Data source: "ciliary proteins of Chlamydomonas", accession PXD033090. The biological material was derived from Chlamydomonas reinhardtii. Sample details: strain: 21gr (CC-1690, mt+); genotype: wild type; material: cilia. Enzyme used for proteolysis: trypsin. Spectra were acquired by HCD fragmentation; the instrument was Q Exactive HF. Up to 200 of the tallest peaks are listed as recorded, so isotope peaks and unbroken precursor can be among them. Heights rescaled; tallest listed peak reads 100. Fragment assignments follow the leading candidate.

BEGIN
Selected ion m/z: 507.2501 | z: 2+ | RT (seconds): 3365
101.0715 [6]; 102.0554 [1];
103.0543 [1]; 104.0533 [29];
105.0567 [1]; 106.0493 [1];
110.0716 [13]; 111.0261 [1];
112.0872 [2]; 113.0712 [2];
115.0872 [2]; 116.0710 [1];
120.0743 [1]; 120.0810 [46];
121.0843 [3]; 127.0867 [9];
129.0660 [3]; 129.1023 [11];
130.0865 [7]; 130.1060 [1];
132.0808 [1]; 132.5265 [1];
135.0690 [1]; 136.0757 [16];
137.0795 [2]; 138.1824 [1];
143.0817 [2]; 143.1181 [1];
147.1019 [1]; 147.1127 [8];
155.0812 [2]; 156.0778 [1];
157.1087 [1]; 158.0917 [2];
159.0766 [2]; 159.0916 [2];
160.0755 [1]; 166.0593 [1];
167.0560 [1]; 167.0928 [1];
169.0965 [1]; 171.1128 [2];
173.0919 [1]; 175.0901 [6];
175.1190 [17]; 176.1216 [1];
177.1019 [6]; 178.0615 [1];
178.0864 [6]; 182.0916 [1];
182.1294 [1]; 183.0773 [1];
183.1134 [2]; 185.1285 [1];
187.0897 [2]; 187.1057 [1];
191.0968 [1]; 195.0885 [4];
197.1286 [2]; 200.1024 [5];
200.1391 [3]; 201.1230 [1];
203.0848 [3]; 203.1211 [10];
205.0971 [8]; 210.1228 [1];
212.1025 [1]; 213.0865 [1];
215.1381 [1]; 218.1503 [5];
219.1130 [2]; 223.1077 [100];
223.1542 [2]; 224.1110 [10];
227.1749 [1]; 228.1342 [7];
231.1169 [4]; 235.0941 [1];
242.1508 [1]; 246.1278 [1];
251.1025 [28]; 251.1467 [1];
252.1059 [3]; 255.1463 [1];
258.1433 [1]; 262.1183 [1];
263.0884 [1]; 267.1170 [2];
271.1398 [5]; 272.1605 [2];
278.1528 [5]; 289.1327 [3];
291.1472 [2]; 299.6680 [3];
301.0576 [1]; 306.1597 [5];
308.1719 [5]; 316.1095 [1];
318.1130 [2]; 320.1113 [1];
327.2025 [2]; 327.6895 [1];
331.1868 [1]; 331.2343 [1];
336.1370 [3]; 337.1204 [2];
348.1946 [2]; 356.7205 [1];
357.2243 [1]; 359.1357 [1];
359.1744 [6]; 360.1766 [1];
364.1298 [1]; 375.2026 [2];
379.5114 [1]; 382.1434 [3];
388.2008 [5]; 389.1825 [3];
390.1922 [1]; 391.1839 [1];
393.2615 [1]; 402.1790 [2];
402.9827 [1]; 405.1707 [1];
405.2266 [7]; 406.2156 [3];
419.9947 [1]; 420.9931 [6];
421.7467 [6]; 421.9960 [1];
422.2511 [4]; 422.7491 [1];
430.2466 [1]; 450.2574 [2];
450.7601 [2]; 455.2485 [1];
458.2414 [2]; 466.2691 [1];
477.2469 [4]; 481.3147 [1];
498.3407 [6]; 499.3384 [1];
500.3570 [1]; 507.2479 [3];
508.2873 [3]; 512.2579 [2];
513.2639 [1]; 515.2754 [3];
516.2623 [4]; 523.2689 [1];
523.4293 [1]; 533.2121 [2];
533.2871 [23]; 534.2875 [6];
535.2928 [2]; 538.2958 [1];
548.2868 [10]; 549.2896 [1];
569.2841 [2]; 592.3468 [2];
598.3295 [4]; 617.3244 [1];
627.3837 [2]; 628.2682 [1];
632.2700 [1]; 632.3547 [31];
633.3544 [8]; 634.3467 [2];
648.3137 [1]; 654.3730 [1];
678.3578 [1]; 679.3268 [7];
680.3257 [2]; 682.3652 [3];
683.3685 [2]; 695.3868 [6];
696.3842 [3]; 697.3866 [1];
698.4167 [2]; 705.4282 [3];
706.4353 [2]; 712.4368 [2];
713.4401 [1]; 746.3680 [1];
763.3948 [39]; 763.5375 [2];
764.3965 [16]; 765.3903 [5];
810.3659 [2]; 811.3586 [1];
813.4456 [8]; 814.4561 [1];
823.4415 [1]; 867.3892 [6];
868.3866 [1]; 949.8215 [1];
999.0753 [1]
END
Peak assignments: {"175.1190": "y1 +R", "306.1597": "y2 +M", "405.2266": "y3 +V", "533.2871": "y4 +Q", "632.3547": "y5 +V", "763.3948": "y6 +M", "251.1025": "b2 +SY", "382.1434": "b3 +M", "157.1087": "y1-H2O", "158.0917": "y1-NH3", "289.1327": "y2-NH3", "388.2008": "y3-NH3", "515.2754": "y4-H2O", "516.2623": "y4-NH3", "746.3680": "y6-NH3", "364.1298": "b3-H2O", "223.1077": "a2", "507.2479": "parent^2", "200.1391": "int VQ-CO", "203.1211": "int MV-CO", "228.1342": "int VQ", "231.1169": "int MV", "327.2025": "int VQV", "359.1744": "int MVQ", "458.2414": "int MVQV", "101.0715": "Imm-Q", "104.0533": "Imm-M", "112.0872": "Imm-R-NH3", "136.0757": "Imm-Y", "105.0567": "Imm-M isotope", "137.0795": "Imm-Y isotope", "176.1216": "y1 isotope", "224.1110": "a2 isotope", "252.1059": "b2 isotope", "360.1766": "int MVQ isotope", "534.2875": "y4 isotope", "535.2928": "y4 2nd isotope", "633.3544": "y5 isotope", "764.3965": "y6 isotope"}
Best candidate: SYMVQVMR
Reliability: secure, 99%
Modified residues: none
Formula: C43H72N12O12S2
Calculated mass: 1012.4834 Da
Error: +2.2 ppm
Share of listed intensity explained: 51%
Bonds covered: 6 of 7
Likely co-fragmented peptide: FGMMAAQMK (2+), giving y1 147.1127, b2 205.0971, y2 278.1528, b3 336.1370, y4 477.2469, y5 548.2868, y6 679.3268, y7 810.3659, y8 867.3892